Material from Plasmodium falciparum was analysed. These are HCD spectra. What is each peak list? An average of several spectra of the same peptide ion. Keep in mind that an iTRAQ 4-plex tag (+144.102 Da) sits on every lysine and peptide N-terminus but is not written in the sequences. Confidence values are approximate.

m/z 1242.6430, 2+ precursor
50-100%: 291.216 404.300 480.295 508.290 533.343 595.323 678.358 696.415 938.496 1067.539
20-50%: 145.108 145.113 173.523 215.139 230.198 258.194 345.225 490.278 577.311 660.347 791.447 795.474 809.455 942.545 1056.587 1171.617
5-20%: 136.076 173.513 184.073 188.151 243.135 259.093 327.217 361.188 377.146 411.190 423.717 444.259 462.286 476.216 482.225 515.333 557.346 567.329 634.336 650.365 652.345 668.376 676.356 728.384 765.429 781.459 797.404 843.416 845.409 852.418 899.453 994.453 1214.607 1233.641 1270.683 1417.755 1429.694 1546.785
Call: ISYSTLEEFVDNFVYELK (0.99)
Modified residues: only the fixed ones; Chemical formula: C111[13C]6H174N22[15N]2O35; Theoretical neutral mass: 2483.2715 Da; Bond coverage: 15 of 17
Peak annotations: 136.076 Imm-Y | 145.108 whole tag | 215.139 internal-TL | 230.198 a1 | 243.135 internal-LE | 258.194 b1 | 259.093 internal-EE | 291.216 y1 | 327.217 b2-H2O | 345.225 b2 | 361.188 internal-NFV | 377.146 internal-DNF | 404.300 y2 | 476.216 internal-FVDN | 480.295 a3 | 490.278 b3-H2O | 508.290 b3 | 515.333 y3-H2O | 533.343 y3 | 567.329 a4 | 577.311 b4-H2O | 595.323 b4 | 678.358 b5-H2O | 781.459 a6 | 791.447 b6-H2O | 795.474 y5 | 809.455 b6 | 938.496 b7 | 942.545 y6 | 1056.587 y7 | 1067.539 b8 | 1171.617 y8 | 1214.607 b9 | 1233.641 precursor-H2O 2+ | 1270.683 y9 | 1417.755 y10 | 1546.785 y11